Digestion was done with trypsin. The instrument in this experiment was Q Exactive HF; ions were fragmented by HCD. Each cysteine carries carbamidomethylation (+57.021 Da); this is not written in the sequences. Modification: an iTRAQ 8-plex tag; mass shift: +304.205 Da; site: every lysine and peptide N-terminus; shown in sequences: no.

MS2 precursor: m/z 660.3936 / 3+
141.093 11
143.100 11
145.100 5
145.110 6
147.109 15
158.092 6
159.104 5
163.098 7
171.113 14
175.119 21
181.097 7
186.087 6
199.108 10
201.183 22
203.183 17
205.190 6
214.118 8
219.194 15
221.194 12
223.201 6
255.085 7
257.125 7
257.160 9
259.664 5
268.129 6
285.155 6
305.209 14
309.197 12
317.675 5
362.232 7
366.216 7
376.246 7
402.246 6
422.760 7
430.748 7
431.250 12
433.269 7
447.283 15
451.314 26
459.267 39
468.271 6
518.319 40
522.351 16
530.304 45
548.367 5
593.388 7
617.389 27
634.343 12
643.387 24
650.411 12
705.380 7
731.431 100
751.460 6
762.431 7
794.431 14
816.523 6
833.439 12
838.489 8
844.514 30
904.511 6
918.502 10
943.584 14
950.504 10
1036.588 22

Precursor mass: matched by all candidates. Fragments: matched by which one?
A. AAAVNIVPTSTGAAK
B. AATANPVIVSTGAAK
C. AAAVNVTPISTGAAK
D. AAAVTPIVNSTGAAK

Select A (AAAVNIVPTSTGAAK). In terms of matched b and y ions, the counts are 14 for A, 8 for B, 11 for C and 11 for D.

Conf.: 99%
Peaks accounted for:
- 285.16: internal AVN
- 305.21: intact tag
- 376.25: b1+
- 447.28: b2+
- 451.31: y1+
- 518.32: b3+
- 522.35: y2+
- 593.39: y3+
- 617.39: b4+
- 650.41: y4+
- 731.43: b5+
- 751.46: y5+
- 816.52: a6+
- 838.49: y6+
- 844.51: b6+
- 943.58: b7+
- 1036.59: y8+